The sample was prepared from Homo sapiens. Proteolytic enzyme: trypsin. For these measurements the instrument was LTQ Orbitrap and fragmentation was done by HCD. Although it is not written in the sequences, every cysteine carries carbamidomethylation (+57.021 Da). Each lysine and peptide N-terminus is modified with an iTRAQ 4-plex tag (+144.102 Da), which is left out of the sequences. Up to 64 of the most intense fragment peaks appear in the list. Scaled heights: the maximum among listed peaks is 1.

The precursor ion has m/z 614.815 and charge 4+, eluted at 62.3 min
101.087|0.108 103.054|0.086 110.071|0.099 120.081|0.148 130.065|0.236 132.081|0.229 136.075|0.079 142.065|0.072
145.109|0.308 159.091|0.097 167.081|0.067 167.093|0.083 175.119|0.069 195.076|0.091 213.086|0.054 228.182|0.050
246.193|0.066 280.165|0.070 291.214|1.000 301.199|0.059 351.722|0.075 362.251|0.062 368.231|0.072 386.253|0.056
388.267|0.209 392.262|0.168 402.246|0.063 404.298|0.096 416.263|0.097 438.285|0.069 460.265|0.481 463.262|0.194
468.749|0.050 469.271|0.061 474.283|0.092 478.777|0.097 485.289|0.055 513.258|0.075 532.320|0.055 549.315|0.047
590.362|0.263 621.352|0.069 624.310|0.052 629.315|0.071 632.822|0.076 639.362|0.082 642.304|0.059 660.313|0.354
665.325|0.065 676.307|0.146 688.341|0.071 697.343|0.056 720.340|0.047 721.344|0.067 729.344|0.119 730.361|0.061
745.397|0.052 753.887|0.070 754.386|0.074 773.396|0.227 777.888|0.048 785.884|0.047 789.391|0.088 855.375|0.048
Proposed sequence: MGPTELLIEM(+15.99)EDW(+15.99)KGDK (0.90); or M(+15.99)GPTELLIEM(+15.99)EDWKGDK (0.10)
Modifications: oxidation on M10 and oxidation on W13
Theoretical neutral mass: 2455.2340 Da
Protein: Fibrinogen beta chain (FGB, P02675)
Organism: Homo sapiens
Precursor neutral mass: 2455.231 Da
Order not fixed by the main ion series: M1-E5, E9-D12, G15-D16
Ion assignments (first sequence):
101.087|0.108(?) 103.054|0.086(?) 110.071|0.099(?) 120.081|0.148(?) 130.065|0.236(?) 132.081|0.229(?) 136.075|0.079(?) 142.065|0.072(?)
145.109|0.308(whole tag) 159.091|0.097(imm(W)) 167.081|0.067(?) 167.093|0.083(?) 175.119|0.069(?) 195.076|0.091(?) 213.086|0.054(?) 228.182|0.050(?)
246.193|0.066(?) 280.165|0.070(?) 291.214|1.000(y1) 301.199|0.059(?) 351.722|0.075(?) 362.251|0.062(?) 368.231|0.072(y4^2+) 386.253|0.056(?)
388.267|0.209(?) 392.262|0.168(?) 402.246|0.063(?) 404.298|0.096(?) 416.263|0.097(?) 438.285|0.069(?) 460.265|0.481(y5-H2O^2+) 463.262|0.194(y3)
468.749|0.050(?) 469.271|0.061(y5^2+) 474.283|0.092(?) 478.777|0.097(?) 485.289|0.055(?) 513.258|0.075(b4-H2O) 532.320|0.055(?) 549.315|0.047(?)
590.362|0.263(?) 621.352|0.069(?) 624.310|0.052(?) 629.315|0.071(?) 632.822|0.076(?) 639.362|0.082(?) 642.304|0.059(b5-H2O) 660.313|0.354(b5)
665.325|0.065(?) 676.307|0.146(?) 688.341|0.071(?) 697.343|0.056(y9-CH4SO^2+) 720.340|0.047(y9-H2O^2+) 721.344|0.067(?) 729.344|0.119(y9^2+) 730.361|0.061(?)
745.397|0.052(a6) 753.887|0.070(y10-CH4SO^2+) 754.386|0.074(y10-CH4SO^2+ 13C) 773.396|0.227(b6) 777.888|0.048(?) 785.884|0.047(y10^2+) 789.391|0.088(?) 855.375|0.048(?)